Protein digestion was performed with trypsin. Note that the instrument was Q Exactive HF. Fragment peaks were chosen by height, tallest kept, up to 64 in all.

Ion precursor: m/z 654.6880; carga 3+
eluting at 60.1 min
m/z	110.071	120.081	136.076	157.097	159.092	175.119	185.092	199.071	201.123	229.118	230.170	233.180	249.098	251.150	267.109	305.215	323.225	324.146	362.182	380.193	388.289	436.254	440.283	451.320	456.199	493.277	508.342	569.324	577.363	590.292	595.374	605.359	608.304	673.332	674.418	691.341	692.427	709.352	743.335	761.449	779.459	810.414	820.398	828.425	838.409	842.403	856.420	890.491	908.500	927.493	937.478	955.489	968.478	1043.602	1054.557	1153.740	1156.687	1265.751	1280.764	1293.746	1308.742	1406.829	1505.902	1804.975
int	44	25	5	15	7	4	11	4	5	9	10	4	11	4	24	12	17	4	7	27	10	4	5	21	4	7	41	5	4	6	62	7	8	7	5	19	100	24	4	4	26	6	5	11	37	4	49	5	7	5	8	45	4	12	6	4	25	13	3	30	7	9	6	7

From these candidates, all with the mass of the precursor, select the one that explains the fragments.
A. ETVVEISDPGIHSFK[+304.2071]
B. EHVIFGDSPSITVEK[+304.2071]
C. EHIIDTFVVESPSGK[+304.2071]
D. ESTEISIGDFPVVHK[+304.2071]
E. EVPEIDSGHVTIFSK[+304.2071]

Answer: C

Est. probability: 0.99
Interpreted peaks: 110.071 H immonium, 120.081 F immonium, 157.097 internal-SP-CO, 185.092 internal-SP, 201.123 internal-ID-CO, 229.118 internal-ID, 249.098 b2-H2O, 251.150 internal-HI, 267.109 b2, 305.215 cleaved tag, 362.182 b3-H2O, 380.193 b3, 451.320 y1, 493.277 b4, 508.342 y2, 577.363 y3-H2O, 590.292 b5-H2O, 595.374 y3, 608.304 b5, 674.418 y4-H2O, 691.341 b6-H2O, 692.427 y4, 709.352 b6, 761.449 y5-H2O, 779.459 y5, 828.425 a7, 838.409 b7-H2O, 856.420 b7, 890.491 y6-H2O, 908.500 y6, 927.493 a8, 937.478 b8-H2O, 955.489 b8, 1054.557 b9